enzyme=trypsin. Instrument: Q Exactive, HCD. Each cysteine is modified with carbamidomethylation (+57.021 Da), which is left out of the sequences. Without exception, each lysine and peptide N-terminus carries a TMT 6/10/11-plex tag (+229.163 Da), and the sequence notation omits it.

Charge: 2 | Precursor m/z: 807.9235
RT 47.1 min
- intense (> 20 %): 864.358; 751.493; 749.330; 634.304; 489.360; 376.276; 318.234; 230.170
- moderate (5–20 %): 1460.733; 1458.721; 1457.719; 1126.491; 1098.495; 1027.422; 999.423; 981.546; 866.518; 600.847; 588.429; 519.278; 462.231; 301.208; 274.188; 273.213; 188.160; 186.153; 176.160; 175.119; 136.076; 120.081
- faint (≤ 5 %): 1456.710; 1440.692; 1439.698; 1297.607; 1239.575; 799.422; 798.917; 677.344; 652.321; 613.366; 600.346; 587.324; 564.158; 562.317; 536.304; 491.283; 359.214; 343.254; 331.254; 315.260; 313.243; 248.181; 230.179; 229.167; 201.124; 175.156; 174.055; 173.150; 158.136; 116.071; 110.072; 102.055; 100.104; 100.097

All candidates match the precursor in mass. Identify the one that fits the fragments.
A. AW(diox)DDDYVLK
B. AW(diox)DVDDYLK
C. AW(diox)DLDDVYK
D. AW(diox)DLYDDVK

The answer is A, AW(diox)DDDYVLK. Count of matched b and y ions: 14 for A, 9 for B, 7 for C and 7 for D.

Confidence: 90%
Peak annotations:
imm Y 136.076
whole tag 230.170
a1 273.213
b1 301.208
y1 376.276
y2 489.360
b2 519.278
internal W(diox)DDD 564.158
y3 588.429
b3 634.304
b4 749.330
y4 751.493
precursor-H2O 2+ 798.917
precursor-H2O 2+ 13C 799.422
b5 864.358
y5 866.518
y6 981.546
a6 999.423
b6 1027.422
a7 1098.495
b7 1126.491
b8 1239.575
y8-NH3 1297.607